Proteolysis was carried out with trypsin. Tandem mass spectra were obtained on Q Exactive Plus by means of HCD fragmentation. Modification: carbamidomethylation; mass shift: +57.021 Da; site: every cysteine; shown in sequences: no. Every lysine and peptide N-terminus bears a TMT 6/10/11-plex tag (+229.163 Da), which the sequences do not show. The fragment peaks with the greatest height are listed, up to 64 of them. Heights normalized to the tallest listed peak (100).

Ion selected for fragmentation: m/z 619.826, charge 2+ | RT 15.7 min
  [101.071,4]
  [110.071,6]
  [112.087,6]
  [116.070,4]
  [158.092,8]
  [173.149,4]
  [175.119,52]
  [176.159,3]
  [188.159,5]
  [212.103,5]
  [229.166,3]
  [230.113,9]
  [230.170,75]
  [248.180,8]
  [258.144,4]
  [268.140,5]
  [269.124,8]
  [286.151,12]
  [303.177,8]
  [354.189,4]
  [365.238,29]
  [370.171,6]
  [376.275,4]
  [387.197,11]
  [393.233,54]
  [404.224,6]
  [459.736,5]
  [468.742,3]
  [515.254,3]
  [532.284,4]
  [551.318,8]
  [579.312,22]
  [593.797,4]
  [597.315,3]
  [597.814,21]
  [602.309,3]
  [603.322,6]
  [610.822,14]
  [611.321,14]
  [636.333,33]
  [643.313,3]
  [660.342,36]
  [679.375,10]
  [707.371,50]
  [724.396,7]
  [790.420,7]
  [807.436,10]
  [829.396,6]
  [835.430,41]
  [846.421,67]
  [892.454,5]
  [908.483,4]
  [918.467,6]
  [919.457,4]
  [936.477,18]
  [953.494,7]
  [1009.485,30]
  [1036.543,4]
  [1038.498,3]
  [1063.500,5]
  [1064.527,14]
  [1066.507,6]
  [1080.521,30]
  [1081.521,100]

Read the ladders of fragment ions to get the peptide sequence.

Charge 2+ and m/z 619.826 put the neutral mass of the precursor at 1237.637 Da.

Take water plus a proton (19.018) as the start and read the y series from the C-terminus:
y1 175.119: +156.101 = R
y2 303.177: +128.058 = Q
y3 404.224: +101.047 = T
y4 532.284: +128.060 = Q
y5 603.322: +71.038 = A
y6 660.342: +57.020 = G
y7 846.421: +186.079 = W
Final y -> MH+: 392.22 = Y with the terminal +229.16

b ions read from the N-terminal end; the starting point is a proton (1.007):
b1 393.233: +392.226 = Y with the terminal +229.16
b2 579.312: +186.079 = W
b3 636.333: +57.021 = G
b4 707.371: +71.038 = A
b5 835.430: +128.059 = Q
b6 936.477: +101.047 = T
b7 1064.527: +128.050 = Q
MH+ minus water minus the last b ion: 156.11 = R

The peptide comes out as YWGAQTQR, calculated mass 1237.641 Da.

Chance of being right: 0.99
Peak assignments:
175.119: y1
303.177: y2
404.224: y3
532.284: y4
603.322: y5
660.342: y6
846.421: y7
393.233: b1
579.312: b2
636.333: b3
707.371: b4
835.430: b5
936.477: b6
1064.527: b7
158.092: y1-NH3
286.151: y2-NH3
387.197: y3-NH3
515.254: y4-NH3
643.313: y6-NH3
829.396: y7-NH3
918.467: b6-H2O
919.457: b6-NH3
365.238: a1
551.318: a2
679.375: a4
807.436: a5
908.483: a6
1036.543: a7
610.822: p-H2O(2+)
212.103: internal-QT-H2O
230.113: internal-QT
101.071: immonium Q
112.087: immonium R-NH3
230.170: intact tag
611.321: p-H2O(2+) isotope